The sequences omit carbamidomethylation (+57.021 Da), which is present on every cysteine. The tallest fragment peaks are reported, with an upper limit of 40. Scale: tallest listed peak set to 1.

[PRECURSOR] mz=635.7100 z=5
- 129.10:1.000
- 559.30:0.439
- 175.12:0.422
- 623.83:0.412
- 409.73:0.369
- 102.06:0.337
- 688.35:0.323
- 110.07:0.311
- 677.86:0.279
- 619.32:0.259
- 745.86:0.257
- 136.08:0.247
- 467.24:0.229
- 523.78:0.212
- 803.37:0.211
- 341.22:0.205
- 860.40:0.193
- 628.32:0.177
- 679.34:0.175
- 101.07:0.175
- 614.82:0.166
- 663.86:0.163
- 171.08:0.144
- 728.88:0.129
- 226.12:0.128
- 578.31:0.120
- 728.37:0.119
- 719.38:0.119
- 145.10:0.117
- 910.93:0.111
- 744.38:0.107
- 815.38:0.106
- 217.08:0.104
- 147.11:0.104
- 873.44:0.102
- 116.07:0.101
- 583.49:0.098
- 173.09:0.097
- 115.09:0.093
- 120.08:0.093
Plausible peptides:
1) KKASN(deam)GNARPETVTNDDEEALDEETKRR (confidence 75%)
2) KKASNGN(deam)ARPETVTNDDEEALDEETKRR (confidence 15%)
From protein: RNA-binding protein 25 (RBM25, P49756) | Taxon: Homo sapiens
What each peak is (best match): 175.12 [y1], 409.73 [y6^2], 467.24 [y7^2], 523.78 [y8^2], 559.30 [y9^2], 623.83 [y10^2], 688.35 [y11^2], 745.86 [y12^2], 803.37 [y13^2], 860.40 [y14^2], 910.93 [y15^2], 129.10 [b2^2], 628.32 [b12^2], 677.86 [b13^2], 614.82 [y10-18^2], 679.34 [y11-18^2], 619.32 [b12-18^2], 719.38 [b14-18^2], 102.06 [imm. E]

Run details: Source organism: Homo sapiens. The sample: material: peripheral blood mononuclear cells; treatment: inflammatory stimulation plus dexamethasone; extract: nuclear proteins; method: Q Exactive LC-MS/MS. Enzymatic digestion was performed using trypsin. Acquired with HCD fragmentation.